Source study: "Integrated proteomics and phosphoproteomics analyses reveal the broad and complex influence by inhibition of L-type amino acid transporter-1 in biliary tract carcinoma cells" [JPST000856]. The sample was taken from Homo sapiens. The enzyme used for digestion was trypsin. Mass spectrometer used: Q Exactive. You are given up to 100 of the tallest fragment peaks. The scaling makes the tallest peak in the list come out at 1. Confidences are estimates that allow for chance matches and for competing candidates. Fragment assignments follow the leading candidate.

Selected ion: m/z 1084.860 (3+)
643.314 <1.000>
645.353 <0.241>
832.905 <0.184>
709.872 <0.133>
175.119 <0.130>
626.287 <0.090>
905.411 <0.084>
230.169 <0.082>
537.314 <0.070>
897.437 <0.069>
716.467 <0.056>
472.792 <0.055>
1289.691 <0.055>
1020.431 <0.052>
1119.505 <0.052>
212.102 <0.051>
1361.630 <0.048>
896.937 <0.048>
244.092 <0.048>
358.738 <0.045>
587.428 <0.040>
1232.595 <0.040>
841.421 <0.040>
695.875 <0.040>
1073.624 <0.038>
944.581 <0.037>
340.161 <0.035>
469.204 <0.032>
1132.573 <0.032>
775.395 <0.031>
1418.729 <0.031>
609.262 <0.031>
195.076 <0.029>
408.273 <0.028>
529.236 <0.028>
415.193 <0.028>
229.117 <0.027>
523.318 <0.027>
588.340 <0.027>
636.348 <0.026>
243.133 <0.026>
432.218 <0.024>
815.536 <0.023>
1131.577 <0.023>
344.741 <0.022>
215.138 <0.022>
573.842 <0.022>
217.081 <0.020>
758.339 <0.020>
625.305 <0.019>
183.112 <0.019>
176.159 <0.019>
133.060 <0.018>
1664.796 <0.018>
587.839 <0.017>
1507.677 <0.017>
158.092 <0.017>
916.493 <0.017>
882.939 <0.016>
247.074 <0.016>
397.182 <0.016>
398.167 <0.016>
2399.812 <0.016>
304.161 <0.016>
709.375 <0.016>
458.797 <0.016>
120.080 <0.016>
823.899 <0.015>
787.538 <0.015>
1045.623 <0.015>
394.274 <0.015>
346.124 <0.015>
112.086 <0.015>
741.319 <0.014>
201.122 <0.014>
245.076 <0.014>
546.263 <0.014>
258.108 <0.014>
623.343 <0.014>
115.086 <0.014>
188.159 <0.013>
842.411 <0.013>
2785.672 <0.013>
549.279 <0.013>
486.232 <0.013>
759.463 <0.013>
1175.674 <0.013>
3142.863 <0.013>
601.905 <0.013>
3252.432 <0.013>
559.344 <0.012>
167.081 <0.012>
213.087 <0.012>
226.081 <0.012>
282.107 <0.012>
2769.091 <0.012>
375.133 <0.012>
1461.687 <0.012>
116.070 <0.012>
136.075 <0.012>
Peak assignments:
y1	175.119
y2	304.161
y3	432.218
y4	546.263
y5	643.314
y6	758.339
y7	905.411
y8	1020.431
y9	1119.505
y10	1232.595
y11	1361.630
b1	587.428
b2	716.467
b2²⁺	358.738
b3	815.536
b3²⁺	408.273
b4	944.581
b4²⁺	472.792
b5	1073.624
b5²⁺	537.314
b6²⁺	587.839
b7	1289.691
b7²⁺	645.353
b8	1418.729
b8²⁺	709.872
b9²⁺	775.395
b10	1664.796
b10²⁺	832.905
b11²⁺	896.937
y1-NH3	158.092
y3-NH3	415.193
y4-NH3	529.236
y5-H2O	625.305
y5-NH3	626.287
y6-NH3	741.319
b7-H2O²⁺	636.348
b10-H2O²⁺	823.899
a3	787.538
a5	1045.623
int. EV-CO	201.122
int. PN	212.102
int. DP	213.087
int. EL-CO	215.138
int. TD	217.081
int. EV	229.117
int. EL	243.133
int. DQ	244.092
int. DE	245.076
int. MD	247.074
int. QE	258.108
int. PNQ	340.161
int. ETD	346.124
int. MDQ	375.133
int. PNQE	469.204
imm. R-NH3	112.086
imm. F	120.080
tag ion	230.169
b11²⁺ isotope	897.437
Top candidate: (+229.16)-K(+229.16)EVEETDEMDQVELVDFDPNQER, 0.99
Molecular formula: C132[13C]8H220N32[15N]2O52S
Calculated mass: 3251.5546 Da
Matched intensity: 82%
Bond coverage: 22 of 22
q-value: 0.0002
Protein match: DnaJ homolog subfamily A member 1 (DNAJA1, P31689)
Organism: Homo sapiens
Neutral mass: 3251.558 Da
Residues the ladder does not order: none